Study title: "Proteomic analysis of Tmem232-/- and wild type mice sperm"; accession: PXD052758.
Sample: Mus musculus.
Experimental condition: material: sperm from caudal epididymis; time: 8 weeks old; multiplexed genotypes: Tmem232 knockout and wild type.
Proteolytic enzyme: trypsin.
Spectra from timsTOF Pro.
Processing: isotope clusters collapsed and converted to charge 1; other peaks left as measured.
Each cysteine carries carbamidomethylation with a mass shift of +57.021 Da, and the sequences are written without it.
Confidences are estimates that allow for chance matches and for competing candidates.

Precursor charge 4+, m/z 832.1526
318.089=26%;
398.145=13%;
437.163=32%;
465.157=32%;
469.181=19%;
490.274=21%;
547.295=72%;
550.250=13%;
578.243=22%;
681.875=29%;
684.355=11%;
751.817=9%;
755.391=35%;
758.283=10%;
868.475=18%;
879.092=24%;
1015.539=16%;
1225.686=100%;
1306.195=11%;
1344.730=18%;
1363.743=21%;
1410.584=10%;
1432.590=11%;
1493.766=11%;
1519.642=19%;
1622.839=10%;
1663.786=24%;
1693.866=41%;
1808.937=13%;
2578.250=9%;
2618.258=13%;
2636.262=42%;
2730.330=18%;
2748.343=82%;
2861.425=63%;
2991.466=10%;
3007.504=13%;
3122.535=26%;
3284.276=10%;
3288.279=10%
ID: SDDFLLGNHGYDNALAEMHPIFLAHGPAFR
ID confidence: 99%
PTMs: none
Molecular formula: C151H217N41O43S
Calculated monoisotopic mass: 3324.5775 Da
Bond coverage: 17 of 29
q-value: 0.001
Protein's organism: Mus musculus
Order taken from the database: S1-D3, N8-A14, P20-I21, P27-R30
Identified fragments:
318.089=26% b3;
398.145=13% int. EMH;
437.163=32% a4;
465.157=32% b4;
469.181=19% ?;
490.274=21% y4;
547.295=72% y5;
550.250=13% a5;
578.243=22% b5;
681.875=29% y12++;
684.355=11% y6;
751.817=9% b14-NH3++;
755.391=35% y7;
758.283=10% ?;
868.475=18% y8;
879.092=24% y24+++;
1015.539=16% y9;
1225.686=100% y11;
1306.195=11% ?;
1344.730=18% ?;
1363.743=21% ?;
1410.584=10% ?;
1432.590=11% ?;
1493.766=11% y13;
1519.642=19% b14;
1622.839=10% y14;
1663.786=24% ?;
1693.866=41% y15;
1808.937=13% ?;
2578.250=9% y23;
2618.258=13% y24-NH3;
2636.262=42% ?;
2730.330=18% y25-H2O;
2748.343=82% y25;
2861.425=63% y26;
2991.466=10% y27-NH3;
3007.504=13% ?;
3122.535=26% ?;
3284.276=10% ?;
3288.279=10% ?